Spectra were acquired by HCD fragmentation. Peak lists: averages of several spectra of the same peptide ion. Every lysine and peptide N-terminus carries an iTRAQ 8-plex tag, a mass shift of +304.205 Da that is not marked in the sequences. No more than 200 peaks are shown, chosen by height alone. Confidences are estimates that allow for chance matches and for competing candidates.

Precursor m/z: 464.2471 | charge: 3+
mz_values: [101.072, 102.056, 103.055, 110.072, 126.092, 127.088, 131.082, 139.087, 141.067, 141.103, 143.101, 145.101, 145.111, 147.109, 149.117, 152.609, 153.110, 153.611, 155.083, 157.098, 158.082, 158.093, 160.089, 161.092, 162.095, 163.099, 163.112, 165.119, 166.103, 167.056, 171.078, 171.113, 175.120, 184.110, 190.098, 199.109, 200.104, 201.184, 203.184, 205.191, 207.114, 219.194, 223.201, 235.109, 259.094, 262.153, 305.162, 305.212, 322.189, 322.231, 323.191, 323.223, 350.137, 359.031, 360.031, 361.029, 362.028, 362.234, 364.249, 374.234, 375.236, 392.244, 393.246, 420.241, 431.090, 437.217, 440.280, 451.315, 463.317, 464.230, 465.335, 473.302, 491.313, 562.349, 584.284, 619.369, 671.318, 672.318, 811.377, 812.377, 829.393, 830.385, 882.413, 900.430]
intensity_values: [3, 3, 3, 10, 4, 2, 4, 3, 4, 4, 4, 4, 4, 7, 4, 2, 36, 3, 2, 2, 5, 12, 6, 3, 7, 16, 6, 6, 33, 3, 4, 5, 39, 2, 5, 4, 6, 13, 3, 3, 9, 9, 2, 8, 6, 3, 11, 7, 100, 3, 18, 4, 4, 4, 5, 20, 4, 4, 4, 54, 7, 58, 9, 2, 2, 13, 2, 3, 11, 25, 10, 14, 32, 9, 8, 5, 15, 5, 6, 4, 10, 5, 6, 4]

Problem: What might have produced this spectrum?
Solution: SVAGTSFDFR - 99%

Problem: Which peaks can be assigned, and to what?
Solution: 175.120 is y1, 322.189 is y2, 437.217 is y3, 584.284 is y4, 671.318 is y5, 829.393 is y7, 900.430 is y8, 392.244 is b1, 491.313 is b2, 562.349 is b3, 619.369 is b4, 158.093 is y1-NH3, 305.162 is y2-NH3, 811.377 is y7-H2O, 882.413 is y8-H2O, 473.302 is b2-H2O, 364.249 is a1, 171.113 is int(VA), 207.114 is int(SF-CO), 235.109 is int(SF), 350.137 is int(SFD), 305.212 is whole tag, 323.191 is y2+i, 393.246 is b1+i, 672.318 is y5+i, 812.377 is y7-H2O+i, 830.385 is y7+i

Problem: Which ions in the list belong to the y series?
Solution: y1, y2, y3, y4, y5, y7 and y8.

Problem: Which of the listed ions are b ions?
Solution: b1, b2, b3 and b4.